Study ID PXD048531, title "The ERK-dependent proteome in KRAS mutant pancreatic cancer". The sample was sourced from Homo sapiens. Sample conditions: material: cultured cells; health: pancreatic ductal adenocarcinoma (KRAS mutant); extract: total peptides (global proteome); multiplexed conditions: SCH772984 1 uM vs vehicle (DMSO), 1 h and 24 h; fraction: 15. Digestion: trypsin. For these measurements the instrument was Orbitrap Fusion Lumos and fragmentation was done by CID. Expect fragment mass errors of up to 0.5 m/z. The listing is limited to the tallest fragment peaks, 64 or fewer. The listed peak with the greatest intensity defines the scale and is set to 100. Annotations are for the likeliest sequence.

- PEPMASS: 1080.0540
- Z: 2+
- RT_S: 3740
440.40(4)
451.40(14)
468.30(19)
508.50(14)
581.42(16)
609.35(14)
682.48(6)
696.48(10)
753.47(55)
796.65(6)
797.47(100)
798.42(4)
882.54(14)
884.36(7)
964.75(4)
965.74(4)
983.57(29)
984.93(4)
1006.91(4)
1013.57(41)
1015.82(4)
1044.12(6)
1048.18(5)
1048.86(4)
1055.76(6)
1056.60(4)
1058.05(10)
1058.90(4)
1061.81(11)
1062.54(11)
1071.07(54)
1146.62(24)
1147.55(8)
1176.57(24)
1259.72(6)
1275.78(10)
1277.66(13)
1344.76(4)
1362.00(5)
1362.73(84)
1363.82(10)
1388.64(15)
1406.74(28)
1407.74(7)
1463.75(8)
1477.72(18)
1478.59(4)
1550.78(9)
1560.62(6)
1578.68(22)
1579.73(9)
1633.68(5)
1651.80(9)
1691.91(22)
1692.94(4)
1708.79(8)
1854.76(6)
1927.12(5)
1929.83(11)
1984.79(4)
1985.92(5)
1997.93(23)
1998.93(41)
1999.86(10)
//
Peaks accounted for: y1 +K(tmtpro) at 451.40, y2 +G at 508.50, y3 +T at 609.35, y4 +S at 696.48, y5 +G at 753.47, y6 +E at 882.54, y7 +T at 983.57, y8 +Y at 1146.62, y9 +E at 1275.78, y10 +S at 1362.73, y11 +D at 1477.72, y12 +T at 1578.68, y13 +L at 1691.91, b1 +(tmtpro)-Y at 468.30, b2 +L at 581.42, b3 +T at 682.48, b4 +D at 797.47, b5 +S at 884.36, b6 +E at 1013.57, b7 +Y at 1176.57, b8 +T at 1277.66, b9 +E at 1406.74, b10 +G at 1463.75, b11 +S at 1550.78, b12 +T at 1651.80, b13 +G at 1708.79, y10-H2O at 1344.76, y12-H2O at 1560.62, b8-H2O at 1259.72, b9-H2O at 1388.64, b12-H2O at 1633.68, a1 at 440.40, precursor-H2O^2 at 1071.07, b4 M+1 at 798.42, y8 M+1 at 1147.55, y10 M+1 at 1363.82, b9 M+1 at 1407.74, y11 M+1 at 1478.59, y12 M+1 at 1579.73, y13 M+1 at 1692.94
Candidates, best first:
1. (tmtpro)-YLTDSEYTEGSTGK(tmtpro) (99%)
Elemental formula: C82[13C]14H149N17[15N]4O34; Matched intensity: 79%; Backbone bonds with an ion: 13 of 13; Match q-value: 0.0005; Protein match: Transient receptor potential cation channel subfamily V member 2 (TRPV2, Q9Y5S1); Residues: 104-117; Organism: Homo sapiens; Measured neutral mass: 2158.093 Da; Residues whose order the peaks leave open: none